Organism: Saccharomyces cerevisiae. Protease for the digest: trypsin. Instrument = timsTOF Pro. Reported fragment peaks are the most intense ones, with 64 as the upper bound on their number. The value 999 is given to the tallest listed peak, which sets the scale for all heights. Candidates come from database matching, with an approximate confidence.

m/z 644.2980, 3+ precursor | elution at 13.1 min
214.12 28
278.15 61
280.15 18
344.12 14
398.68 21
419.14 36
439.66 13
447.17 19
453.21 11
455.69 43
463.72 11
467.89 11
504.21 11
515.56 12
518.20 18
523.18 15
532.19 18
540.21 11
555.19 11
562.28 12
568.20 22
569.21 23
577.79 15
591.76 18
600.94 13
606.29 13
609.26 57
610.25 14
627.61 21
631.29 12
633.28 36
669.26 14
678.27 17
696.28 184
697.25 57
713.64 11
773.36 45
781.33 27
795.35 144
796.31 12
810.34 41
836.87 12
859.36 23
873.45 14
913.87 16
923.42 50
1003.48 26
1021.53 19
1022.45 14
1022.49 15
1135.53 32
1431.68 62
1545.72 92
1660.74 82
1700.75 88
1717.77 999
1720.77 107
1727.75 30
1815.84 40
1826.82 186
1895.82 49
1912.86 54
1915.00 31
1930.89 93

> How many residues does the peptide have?
18 residues.

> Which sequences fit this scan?
NVGDNGSHELIVSSEDMK (99%)

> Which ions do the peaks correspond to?
y2 278.15, y5 609.26, y6 696.28, y7 795.35, y9 1021.53, y13 1431.68, y14 1545.72, y14++ 773.36, y15 1660.74, y16 1717.77, b2 214.12, b8 781.33, b9++ 455.69, y4-H2O 504.21, y6-H2O 678.27, y16-NH3 1700.75, b6-NH3 540.21, b9-NH3++ 447.17, parent 1930.89, internal GDNG 344.12, internal SSED 419.14

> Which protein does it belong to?
Nucleotide exchange factor SIL1 (SIL1, Q08199), residues 101 to 118.

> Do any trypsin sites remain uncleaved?
There are none.

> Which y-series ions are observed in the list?
y2, y5, y6, y7, y9, y13, y14, y15 and y16.

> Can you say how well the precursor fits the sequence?
Since the calculated m/z is 644.2985, the error works out to -0.9 ppm.